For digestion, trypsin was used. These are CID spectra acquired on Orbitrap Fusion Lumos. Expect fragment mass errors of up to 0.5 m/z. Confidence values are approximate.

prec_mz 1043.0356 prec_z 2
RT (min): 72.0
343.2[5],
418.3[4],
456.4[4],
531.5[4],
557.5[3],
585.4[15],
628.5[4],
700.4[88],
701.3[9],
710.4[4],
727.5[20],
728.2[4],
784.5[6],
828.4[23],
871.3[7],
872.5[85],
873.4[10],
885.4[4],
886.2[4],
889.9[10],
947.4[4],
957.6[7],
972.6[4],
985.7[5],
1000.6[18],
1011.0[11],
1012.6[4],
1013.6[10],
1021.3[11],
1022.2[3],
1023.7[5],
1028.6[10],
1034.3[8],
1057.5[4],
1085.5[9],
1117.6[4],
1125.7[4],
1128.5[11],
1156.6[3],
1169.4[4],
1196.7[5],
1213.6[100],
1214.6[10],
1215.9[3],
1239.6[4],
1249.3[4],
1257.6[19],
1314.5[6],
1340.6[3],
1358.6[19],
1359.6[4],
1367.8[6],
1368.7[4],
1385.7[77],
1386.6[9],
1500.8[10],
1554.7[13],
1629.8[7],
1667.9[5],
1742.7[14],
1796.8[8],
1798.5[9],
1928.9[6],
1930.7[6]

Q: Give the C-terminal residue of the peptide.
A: Arginine, written R.

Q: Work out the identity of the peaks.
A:
y3 +ENR 418.3
y4 +I 531.5
y6 +PV 727.5
y7 +T 828.4
y8 +E 957.6
y9 +A 1028.6
y10 +G 1085.5
y11 +A 1156.6
y12 +G 1213.6
y14 +GD 1385.7
y15 +D 1500.8
y16 +E 1629.8
y17 +I 1742.7
b1 +(+229.16)-I 343.2
b2 +I 456.4
b3 +E 585.4
b4 +D 700.4
b6 +GD 872.5
b8 +GA 1000.6
b9 +G 1057.5
b10 +A 1128.5
b11 +E 1257.6
b12 +T 1358.6
b14 +PV 1554.7
b15 +I 1667.9
b16 +E 1796.8
y6-17 710.4
y12-17 1196.7
b11-18 1239.6
b12-18 1340.6
a3 557.5
a8 972.6
prec-18(2+) 1034.3
b4 13C 701.3
b6 13C 873.4
y12 13C 1214.6
b12 13C 1359.6
y14 13C 1386.6

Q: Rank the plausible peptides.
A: (+229.16)-IIEDGDGAGAETPVIENR
Chance of being right: 99%

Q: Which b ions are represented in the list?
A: b1, b2, b3, b4, b6, b8, b9, b10, b11, b12, b14, b15 and b16.

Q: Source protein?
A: Isoform 5 of Pericentriolar material 1 protein (PCM1, Q15154-5), residues 1546 to 1563.

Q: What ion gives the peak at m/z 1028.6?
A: Ion: y9. m/z: 1028.6. Corresponds to the last 9 residues (AETPVIENR), charge 1+.

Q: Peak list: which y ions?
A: y3, y4, y6, y7, y8, y9, y10, y11, y12, y14, y15, y16 and y17.